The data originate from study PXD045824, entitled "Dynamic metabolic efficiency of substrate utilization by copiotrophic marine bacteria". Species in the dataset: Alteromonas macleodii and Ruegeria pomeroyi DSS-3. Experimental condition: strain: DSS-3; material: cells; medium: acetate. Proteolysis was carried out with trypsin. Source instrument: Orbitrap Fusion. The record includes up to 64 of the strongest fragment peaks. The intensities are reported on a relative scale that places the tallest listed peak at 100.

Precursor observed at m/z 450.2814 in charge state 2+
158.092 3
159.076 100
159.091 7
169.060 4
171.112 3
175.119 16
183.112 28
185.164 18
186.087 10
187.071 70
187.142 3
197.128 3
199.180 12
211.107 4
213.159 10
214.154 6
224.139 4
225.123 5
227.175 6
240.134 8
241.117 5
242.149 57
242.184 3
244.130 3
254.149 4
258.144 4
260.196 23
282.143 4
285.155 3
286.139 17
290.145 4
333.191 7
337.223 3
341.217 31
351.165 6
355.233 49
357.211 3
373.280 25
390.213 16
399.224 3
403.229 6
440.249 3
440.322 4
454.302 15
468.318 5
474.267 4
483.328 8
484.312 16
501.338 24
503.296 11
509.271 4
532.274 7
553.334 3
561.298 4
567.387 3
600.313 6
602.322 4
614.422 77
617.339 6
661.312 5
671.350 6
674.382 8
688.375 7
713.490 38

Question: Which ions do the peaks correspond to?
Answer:
260.196: y_2 +IK
373.280: y_3 +L
501.338: y_4 +Q
614.422: y_5 +L
713.490: y_6 +V
187.071: b_2 +DA
286.139: b_3 +V
399.224: b_4 +L
242.184: y_2-H2O
483.328: y_4-H2O
484.312: y_4-NH3
169.060: b_2-H2O
509.271: b_5-H2O
159.076: a_2
258.144: a_3
171.112: internal AV
185.164: internal VL-CO
199.180: internal LI-CO
213.159: internal VL
214.154: internal LQ-CO
227.175: internal LI
242.149: internal LQ
341.217: internal VLQ
355.233: internal LQL
454.302: internal VLQL
468.318: internal LQLI

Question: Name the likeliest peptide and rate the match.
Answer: DAVLQLIK, 0.99